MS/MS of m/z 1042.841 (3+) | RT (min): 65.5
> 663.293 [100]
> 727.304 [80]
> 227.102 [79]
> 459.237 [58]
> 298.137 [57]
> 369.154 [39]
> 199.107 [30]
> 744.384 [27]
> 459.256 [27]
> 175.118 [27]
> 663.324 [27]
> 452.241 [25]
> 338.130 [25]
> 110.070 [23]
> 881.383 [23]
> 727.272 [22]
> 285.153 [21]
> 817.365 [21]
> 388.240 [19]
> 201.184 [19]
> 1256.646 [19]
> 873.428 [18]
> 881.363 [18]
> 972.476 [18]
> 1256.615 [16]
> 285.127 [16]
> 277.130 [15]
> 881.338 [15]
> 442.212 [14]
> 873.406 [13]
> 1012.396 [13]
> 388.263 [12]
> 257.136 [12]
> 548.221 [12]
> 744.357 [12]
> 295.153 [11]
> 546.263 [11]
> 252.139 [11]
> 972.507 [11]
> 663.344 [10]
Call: (itraq8)-M(ox)C(cam)DPGMTAFEPEALGNLVEGLDFHR [high, 90%]
Chemical formula: C128[13C]7H208N35[15N]O43S3; Calculated mass: 3125.4563 Da; Share of listed intensity explained: 41%; Bonds covered: 9 of 24; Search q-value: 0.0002; Organism: Rattus norvegicus; Measured neutral mass: 3125.501 Da; Order taken from the database: C2-D3, P4-G5, M6-L14, G15-L17, G20-D22, F23-H24
Annotation: imm. H (110.07) | y1 (175.12) | LGN internal (285.15) | y2-NH3 (295.15) | PEA internal (298.14) | y3-NH3 (442.21) | b1 (452.24) | y3 (459.24) | b3 (727.30) | y6 (744.38) | y7 (873.43) | b5 (881.38) | y8 (972.48) | y11 (1256.65)

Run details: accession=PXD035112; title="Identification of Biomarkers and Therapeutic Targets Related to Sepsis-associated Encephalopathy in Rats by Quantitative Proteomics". Sample: Rattus norvegicus. The study looks for brain proteins altered in sepsis-associated encephalopathy in a rat model. Rats got cecal ligation and puncture (CLP) or sham surgery, whole brains were taken 24 h later, and pooled brain lysates from both groups were compared by isobaric-labelled quantitative proteomics. Recorded for this sample: strain: Sprague-Dawley; material: whole brain tissue; time: 24 h after surgery; mixed groups: cecal ligation and puncture sepsis and sham surgery. enzyme=trypsin. Measured on TripleTOF 5600.